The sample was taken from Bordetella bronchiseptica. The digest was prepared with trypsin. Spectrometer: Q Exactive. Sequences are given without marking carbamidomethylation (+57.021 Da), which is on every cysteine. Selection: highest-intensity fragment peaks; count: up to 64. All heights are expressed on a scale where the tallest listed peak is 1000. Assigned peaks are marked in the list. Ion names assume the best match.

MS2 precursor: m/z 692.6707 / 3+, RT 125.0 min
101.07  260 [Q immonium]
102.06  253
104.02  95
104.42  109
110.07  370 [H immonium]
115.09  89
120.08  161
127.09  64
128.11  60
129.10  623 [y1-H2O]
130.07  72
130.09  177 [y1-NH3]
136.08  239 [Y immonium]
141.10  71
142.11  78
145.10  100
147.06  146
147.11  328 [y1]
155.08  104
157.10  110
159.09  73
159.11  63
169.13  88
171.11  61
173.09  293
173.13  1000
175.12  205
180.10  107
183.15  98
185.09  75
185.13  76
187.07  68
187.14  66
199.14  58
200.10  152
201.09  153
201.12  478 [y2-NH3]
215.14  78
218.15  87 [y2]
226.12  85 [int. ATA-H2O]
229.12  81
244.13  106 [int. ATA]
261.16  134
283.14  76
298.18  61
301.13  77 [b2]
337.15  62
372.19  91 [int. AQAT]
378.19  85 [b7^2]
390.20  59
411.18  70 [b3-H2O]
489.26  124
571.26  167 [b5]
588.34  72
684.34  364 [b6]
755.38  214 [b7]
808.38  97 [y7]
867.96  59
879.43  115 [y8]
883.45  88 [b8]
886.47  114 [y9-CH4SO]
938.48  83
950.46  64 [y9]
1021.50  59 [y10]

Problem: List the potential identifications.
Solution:
#1 HYQAALAQATAAATNDM(ox)IAK	fairly confident, 90%

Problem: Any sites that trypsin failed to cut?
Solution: No.

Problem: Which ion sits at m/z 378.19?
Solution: m/z 378.19 is identified as b7^2, representing the first 7 residues (HYQAALA), charge 2+.